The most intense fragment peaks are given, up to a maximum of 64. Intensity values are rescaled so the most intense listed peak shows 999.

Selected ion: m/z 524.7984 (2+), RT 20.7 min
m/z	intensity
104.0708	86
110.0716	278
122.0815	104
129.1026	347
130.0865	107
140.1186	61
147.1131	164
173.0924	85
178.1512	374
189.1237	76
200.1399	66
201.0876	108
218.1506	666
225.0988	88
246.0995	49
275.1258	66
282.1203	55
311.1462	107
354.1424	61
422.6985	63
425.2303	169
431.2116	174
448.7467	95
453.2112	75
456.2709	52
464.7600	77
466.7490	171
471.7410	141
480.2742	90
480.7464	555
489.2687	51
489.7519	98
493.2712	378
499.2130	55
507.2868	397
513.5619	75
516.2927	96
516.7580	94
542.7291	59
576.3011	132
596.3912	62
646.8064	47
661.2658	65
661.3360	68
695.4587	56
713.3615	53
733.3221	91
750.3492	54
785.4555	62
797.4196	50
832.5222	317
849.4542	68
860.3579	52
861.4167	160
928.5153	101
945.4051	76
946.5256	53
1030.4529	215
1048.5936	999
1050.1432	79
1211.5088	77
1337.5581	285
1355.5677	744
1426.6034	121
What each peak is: 110.0716 is immonium H, 354.1424 is b3, 453.2112 is b4, 516.2927 is prec-NH3++, 596.3912 is y5, 695.4587 is y6, 832.5222 is y7, 1048.5936 is prec
Best hit: SEHVLKKAH
Confidence: good, 85%
Modifications: none; Theoretical neutral mass: 1047.5825 Da; Mass error: -0.3 ppm; Cleavages seen: 3 of 8; From protein: Vam6/Vps39-like protein (VPS39, Q96JC1); Location: 492-500; Species: Homo sapiens; Order not fixed by the main ion series: S1-E2, L5-H9

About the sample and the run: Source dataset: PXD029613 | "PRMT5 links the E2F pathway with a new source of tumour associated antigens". Taxonomy: Homo sapiens. HLA class I complexes immunoprecipitated with W6/32 antibody, eluted with acetic acid, peptides separated on ProSwift RP-1S into two pooled fractions (even/odd), label-free, Orbitrap Fusion Lumos. Sample details: strain: HCT116; material: colon cancer cells. The peptides under study were measured in the absence of a protease digestion step. MS used: Orbitrap Fusion Lumos.